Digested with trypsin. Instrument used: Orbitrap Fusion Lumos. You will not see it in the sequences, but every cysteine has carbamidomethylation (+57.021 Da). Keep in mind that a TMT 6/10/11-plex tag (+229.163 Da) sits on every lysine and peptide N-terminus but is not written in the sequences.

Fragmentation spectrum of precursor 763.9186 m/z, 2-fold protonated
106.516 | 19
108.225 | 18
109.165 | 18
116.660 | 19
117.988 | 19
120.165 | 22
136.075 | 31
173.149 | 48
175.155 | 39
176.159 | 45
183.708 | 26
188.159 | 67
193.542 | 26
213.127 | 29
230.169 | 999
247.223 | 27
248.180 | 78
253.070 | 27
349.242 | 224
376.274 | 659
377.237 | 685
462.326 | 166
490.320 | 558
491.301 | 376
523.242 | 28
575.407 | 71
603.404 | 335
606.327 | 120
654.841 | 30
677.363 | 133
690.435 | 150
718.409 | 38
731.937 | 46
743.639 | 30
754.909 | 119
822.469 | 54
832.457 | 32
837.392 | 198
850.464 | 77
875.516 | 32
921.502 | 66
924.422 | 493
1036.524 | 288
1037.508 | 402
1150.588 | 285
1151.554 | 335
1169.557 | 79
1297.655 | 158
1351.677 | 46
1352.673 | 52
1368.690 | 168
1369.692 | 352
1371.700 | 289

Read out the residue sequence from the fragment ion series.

Neutral mass 1525.823 Da (precursor m/z 763.9186, 2+).

The y ions, taken from the C-terminus, build up from water plus a proton (19.018):
y1 376.274: +357.256 = K(+229.16)
y2 491.301: +115.027 = D
y3 606.327: +115.026 = D
y4 677.363: +71.036 = A
y5 837.392: +160.029 = C(+57.02)
y6 924.422: +87.030 = S
y7 1037.508: +113.086 = L/I
y8 1150.588: +113.080 = L/I
Difference between MH+ and the last y ion: 376.24 = F with the terminal +229.16

b series, read from the N-terminus, beginning at a proton (1.007):
b1 377.237: +376.230 = F with the terminal +229.16
b2 490.320: +113.083 = L/I
b3 603.404: +113.084 = L/I
b4 690.435: +87.031 = S
b5 850.464: +160.029 = C(+57.02)
b6 921.502: +71.038 = A
b7 1036.524: +115.022 = D
b8 1151.554: +115.030 = D
Step from the last b ion to MH+ less water: 357.27 = K(+229.16)

The matched peptide is FILSCADDK, calculated mass 1525.822 Da. The masses do not tell L from I, so that choice is not read from the ladders.

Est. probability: 99%
Peak identities: {"y1": 376.274, "y2": 491.301, "y3": 606.327, "y4": 677.363, "y5": 837.392, "y6": 924.422, "y7": 1037.508, "y8": 1150.588, "b1": 377.237, "b2": 490.320, "b3": 603.404, "b4": 690.435, "b5": 850.464, "b6": 921.502, "b7": 1036.524, "b8": 1151.554, "b5-H2O": 832.457, "a1": 349.242, "a2": 462.326, "a3": 575.407, "a5": 822.469, "prec-H2O^2+": 754.909, "tag ion": 230.169}